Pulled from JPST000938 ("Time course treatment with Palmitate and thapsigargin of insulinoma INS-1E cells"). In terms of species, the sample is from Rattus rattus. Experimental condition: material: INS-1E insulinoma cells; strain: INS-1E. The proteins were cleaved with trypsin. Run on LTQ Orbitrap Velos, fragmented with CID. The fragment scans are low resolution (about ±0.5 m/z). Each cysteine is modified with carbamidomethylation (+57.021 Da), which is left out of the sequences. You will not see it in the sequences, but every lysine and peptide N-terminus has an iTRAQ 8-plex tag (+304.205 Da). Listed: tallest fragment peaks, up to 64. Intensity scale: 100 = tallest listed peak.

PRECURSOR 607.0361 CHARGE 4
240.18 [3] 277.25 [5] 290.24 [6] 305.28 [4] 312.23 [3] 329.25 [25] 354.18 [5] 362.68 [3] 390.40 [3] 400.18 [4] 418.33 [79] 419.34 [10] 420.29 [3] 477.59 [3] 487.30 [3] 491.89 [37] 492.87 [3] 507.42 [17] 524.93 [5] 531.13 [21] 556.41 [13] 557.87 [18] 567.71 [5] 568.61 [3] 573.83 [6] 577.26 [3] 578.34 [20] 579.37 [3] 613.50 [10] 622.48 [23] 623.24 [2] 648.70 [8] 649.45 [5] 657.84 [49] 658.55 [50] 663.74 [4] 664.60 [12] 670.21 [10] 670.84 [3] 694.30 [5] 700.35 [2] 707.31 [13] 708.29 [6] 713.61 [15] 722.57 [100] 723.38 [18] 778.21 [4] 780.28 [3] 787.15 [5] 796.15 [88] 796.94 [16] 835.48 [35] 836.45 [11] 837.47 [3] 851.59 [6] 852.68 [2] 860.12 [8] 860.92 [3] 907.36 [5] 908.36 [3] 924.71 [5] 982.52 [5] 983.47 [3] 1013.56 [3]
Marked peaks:
722.57 y13++
796.15 y14++
418.33 b1
657.84 y12++
491.89 b5++
835.48 b4
622.48 y11++
531.13 y14+++
578.34 b2
557.87 y10++
507.42 y9++
707.31 b3
556.41 b6++
836.45 b4 M+1
670.21 y17+++
419.34 b1 M+1
613.50 y11-H2O++ or y5
860.12 y15++
708.29 b3 M+1
982.52 b5
579.37 b2 M+1
983.47 b5 M+1
1013.56 y9
312.23 y2
390.40 a1
700.35 y6
Best candidate: ICEQFEAETPTDSEATHR
Match confidence: 99%
Modifications: only the fixed ones
Formula: C94[13C]7H157N28[15N]O38S
Theoretical neutral mass: 2424.1170 Da
Precursor mass error: -0.7 ppm